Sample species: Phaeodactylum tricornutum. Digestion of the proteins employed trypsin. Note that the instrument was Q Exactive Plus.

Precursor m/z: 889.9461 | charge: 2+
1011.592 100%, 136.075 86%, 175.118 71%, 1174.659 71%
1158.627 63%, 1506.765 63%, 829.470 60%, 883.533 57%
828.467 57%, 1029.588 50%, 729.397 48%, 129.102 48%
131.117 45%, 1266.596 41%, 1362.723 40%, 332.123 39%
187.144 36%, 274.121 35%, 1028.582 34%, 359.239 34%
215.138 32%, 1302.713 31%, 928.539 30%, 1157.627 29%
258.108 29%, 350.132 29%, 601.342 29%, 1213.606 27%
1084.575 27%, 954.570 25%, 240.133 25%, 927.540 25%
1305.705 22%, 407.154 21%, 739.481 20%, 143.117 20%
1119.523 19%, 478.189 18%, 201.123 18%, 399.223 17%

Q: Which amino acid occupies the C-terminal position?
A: Arginine, symbol R.

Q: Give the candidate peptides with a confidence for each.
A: LC(cam)GSGFETVVQAANGIR (99%)

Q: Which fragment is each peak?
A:
m/z 175.118: y1
m/z 601.342: y6
m/z 729.397: y7
m/z 828.467: y8
m/z 927.540: y9
m/z 1028.582: y10
m/z 1157.627: y11
m/z 274.121: b2
m/z 829.470: y8+i

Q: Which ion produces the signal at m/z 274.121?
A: Identity of m/z 274.121: b2 - the first 2 residues (LC), charge 1+.

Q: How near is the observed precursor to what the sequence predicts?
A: The calculated m/z is 889.9463, so the error is -0.3 ppm.

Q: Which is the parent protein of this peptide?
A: Thiolase N-terminal domain-containing protein (PTTT1_LOCUS10788, A0A8J9X0C4), residues 93 to 109.